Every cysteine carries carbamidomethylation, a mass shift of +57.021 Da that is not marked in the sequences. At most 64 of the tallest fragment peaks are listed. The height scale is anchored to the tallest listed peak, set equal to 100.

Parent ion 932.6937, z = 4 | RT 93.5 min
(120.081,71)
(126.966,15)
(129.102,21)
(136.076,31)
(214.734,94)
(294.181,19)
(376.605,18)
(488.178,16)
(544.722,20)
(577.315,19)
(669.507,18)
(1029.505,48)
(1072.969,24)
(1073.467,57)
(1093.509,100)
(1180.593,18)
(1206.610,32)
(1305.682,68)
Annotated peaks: 120.081 (Imm-F) | 129.102 (y1-H2O) | 136.076 (Imm-Y) | 294.181 (y2) | 577.315 (y4) | 1093.509 (y9) | 1206.610 (b11) | 1305.682 (b12)
Best candidate: KIGYNPDTVAFVPISGWNGDNM[Oxidation]LEPSANM[Oxidation]PWFK
Chance of being right: 60%
Alternatives: something else (prob. 40%)
Observed mass: 3726.746 Da

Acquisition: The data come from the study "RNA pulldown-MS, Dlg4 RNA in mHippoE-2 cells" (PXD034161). The sample was sourced from Mus musculus. The study seeks RNA-binding proteins that prefer m6A-modified RNA, using a biotinylated RNA bait from a known m6A site in the Dlg4 (PSD-95) mRNA 3'-UTR. Lysates of a mouse hippocampal cell line were pulled down with m6A-RNA, unmodified A-RNA or no RNA, and the eluates were compared by proteomics. Conditions of this sample: strain: mHippoE-2; material: hippocampal cell line lysate; extract: RNA pulldown, streptavidin-agarose, biotin elution. Protease: trypsin. Data were collected on Q Exactive HF.